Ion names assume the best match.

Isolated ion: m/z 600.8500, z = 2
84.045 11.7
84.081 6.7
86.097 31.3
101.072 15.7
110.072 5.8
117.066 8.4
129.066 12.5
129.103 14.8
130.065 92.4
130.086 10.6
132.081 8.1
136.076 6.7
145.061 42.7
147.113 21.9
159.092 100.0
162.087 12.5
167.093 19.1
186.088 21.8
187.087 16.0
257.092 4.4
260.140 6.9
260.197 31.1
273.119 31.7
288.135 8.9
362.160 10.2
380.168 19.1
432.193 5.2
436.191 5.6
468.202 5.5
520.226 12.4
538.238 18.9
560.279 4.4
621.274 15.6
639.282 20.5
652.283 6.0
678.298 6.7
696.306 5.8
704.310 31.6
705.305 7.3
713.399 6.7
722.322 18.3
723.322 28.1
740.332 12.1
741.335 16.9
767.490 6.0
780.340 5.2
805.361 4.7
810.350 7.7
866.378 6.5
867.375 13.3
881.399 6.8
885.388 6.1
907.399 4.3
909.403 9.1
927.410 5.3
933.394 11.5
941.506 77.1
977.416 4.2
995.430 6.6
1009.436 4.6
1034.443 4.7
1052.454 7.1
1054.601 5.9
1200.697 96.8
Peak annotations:
  84.045 E-H2O immonium
  84.081 K-NH3 immonium
  86.097 L/I immonium
  129.103 y1-H2O
  130.086 y1-NH3
  147.113 y1
  260.197 y2
  713.399 b7
  941.506 b9
  1200.697 precursor
ID: LRGEVASIDIK (prob. 0.90)
Mods: none
Formula: C52H93N15O17
Theoretical neutral mass: 1199.6874 Da
Precursor error: -1.6 ppm
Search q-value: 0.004
Taxon: Pseudomonas aeruginosa
Measured neutral mass: 1199.685 Da

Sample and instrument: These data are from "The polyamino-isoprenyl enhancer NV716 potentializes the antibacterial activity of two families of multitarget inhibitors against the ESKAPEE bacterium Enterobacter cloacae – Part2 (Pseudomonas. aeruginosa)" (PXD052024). Sampled organism(s): Pseudomonas aeruginosa BWHPSA046. Sample details: strain: PAO1; material: total cell lysate; extract: streptavidin enrichment of desthiobiotin-clicked proteins. The peptides come from proteins digested with trypsin. Instrument of acquisition: Q Exactive Plus. Peaks come from MaxQuant's processed lists, in which most multiply charged fragments are given as 1+.